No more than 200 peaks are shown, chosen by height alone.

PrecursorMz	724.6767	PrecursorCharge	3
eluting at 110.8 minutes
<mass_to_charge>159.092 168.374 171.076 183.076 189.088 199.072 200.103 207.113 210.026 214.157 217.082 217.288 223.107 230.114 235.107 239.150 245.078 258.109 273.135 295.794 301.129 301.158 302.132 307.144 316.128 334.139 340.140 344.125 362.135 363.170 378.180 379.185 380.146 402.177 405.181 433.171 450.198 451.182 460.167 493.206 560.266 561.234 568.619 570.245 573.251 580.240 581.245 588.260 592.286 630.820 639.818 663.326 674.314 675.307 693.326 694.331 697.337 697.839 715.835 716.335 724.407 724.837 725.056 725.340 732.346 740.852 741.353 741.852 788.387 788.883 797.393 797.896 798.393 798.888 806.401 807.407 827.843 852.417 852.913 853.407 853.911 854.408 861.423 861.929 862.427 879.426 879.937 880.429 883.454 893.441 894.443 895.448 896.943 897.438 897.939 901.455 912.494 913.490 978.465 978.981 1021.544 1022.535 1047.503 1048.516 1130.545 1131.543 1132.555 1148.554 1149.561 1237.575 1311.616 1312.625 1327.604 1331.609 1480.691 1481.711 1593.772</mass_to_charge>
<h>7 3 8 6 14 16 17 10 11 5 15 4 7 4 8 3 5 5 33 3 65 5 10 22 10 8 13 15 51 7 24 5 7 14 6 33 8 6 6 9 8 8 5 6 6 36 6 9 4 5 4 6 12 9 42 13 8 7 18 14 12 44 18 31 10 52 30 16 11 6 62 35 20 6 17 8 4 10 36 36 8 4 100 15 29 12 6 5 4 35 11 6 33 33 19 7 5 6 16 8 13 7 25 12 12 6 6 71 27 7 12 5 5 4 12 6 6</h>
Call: ESYAQLSDEQKSILSDAC(cam)K
How sure: 99%
Other candidates: n/a
Modified residues: carbamidomethylation on C18
Chemical formula: C90H146N24O36S
Precursor error: +1.4 ppm
Intensity explained: 60%
Bonds covered: 15 of 18
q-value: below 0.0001
Protein's organism: Staphylococcus aureus
Neutral mass: 2171.008 Da
Order not fixed by the main ion series: E1-S2, E9-Q10, C18-K19
Interpreted peaks: 307.144 y2 | 378.180 y3 | 493.206 y4 | 580.240 y5 | 693.326 y6 | 806.401 y7 | 893.441 y8 | 1021.544 y9 | 639.818 y11(2+) | 697.337 y12(2+) | 1480.691 y13 | 740.852 y13(2+) | 1593.772 y14 | 797.393 y14(2+) | 861.423 y15(2+) | 896.943 y16(2+) | 978.465 y17(2+) | 217.082 b2 | 380.146 b3 | 451.182 b4 | 630.820 y11-H2O(2+) | 732.346 y13-NH3(2+) | 852.417 y15-H2O(2+) | 852.913 y15-NH3(2+) | 199.072 b2-H2O | 362.135 b3-H2O | 433.171 b4-H2O | 561.234 b5-H2O | 674.314 b6-H2O | 189.088 a2 | 200.103 AQ internal | 207.113 YA-CO internal | 230.114 EQ-CO internal | 235.107 YA internal | 245.078 DE internal | 258.109 EQ internal | 450.198 SYAQ internal | 460.167 SDEQ internal | 379.185 y3+i | 581.245 y5+i | 694.331 y6+i | 697.839 y12(2+)+i | 741.353 y13(2+)+i | 741.852 y13(2+)+2i | 797.896 y14(2+)+i | 798.393 y14(2+)+2i | 798.888 y14(2+)+3i | 807.407 y7+i | 853.407 y15-NH3(2+)+i | 853.911 y15-NH3(2+)+2i | 854.408 y15-NH3(2+)+3i | 861.929 y15(2+)+i | 862.427 y15(2+)+2i | 894.443 y8+i | 895.448 y8+2i | 897.438 y16(2+)+i | 897.939 y16(2+)+2i

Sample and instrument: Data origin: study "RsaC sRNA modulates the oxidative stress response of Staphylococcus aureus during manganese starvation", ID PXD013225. Sample source (organism): Staphylococcus aureus. The study examines how the atypical small RNA RsaC of Staphylococcus aureus controls the oxidative stress response, manganese import and nutritional immunity. Label-free proteomics compared cytoplasmic proteins of tested strains grown for 6 h in BHI or in manganese-depleted (chelex-treated) BHI with or without added MnCl2. Conditions of this sample: material: cytoplasmic proteins; method: label-free nanoLC-MS/MS. Enzyme: trypsin.